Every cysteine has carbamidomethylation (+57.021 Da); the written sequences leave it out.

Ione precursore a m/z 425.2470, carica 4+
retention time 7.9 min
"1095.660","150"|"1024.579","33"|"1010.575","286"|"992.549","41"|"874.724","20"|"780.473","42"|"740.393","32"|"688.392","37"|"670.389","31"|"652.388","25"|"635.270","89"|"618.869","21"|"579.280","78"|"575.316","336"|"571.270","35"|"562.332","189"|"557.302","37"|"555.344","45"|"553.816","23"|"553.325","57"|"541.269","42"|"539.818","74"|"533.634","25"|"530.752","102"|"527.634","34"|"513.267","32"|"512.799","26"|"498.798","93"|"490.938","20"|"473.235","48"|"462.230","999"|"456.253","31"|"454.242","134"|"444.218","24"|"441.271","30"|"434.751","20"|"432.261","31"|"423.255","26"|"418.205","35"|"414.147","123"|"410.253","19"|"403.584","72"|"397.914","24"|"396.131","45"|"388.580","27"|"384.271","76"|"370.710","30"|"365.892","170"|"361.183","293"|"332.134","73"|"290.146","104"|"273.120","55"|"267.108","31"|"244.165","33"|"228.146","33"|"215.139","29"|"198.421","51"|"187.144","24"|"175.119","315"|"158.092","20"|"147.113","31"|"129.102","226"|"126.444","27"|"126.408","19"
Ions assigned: [(175.12, "y1+"), (290.15, "y2+"), (361.18, "y3+"), (462.23, "y4+"), (575.32, "y5+"), (688.39, "y6+"), (490.94, "y13+++"), (533.63, "y14+++"), (384.27, "b3+"), (652.39, "b6+"), (780.47, "b7+"), (441.27, "b8++"), (1010.58, "b9+"), (562.33, "b10++"), (618.87, "b11++"), (158.09, "y1-NH3+"), (273.12, "y2-NH3+"), (444.22, "y4-H2O+"), (557.30, "y5-H2O+"), (670.39, "y6-H2O+"), (432.26, "b8-H2O++"), (553.33, "b10-H2O++"), (553.82, "b10-NH3++"), (187.14, "internal-LT-CO"), (215.14, "internal-LT"), (473.24, "internal-NKTE")]
Call: VKRPGNKTEILTADR [99%]
Elemental formula: C72H128N24O23; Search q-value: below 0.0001; Source protein: Phenylalanine ammonia-lyase (SMACR_05651, A0A8S8ZFE3); Neutral mass: 1696.959 Da

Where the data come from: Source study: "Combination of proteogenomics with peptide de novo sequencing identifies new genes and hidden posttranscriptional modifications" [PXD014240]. Derived from Sordaria macrospora. Conditions of this sample: strain: R19027 (wild type); genotype: wild type; genome: PRJNA391581; material: mycelium; time: 7 days; medium: BMM liquid medium; method: trypsin digestion, pH 8. Protein cleavage by trypsin.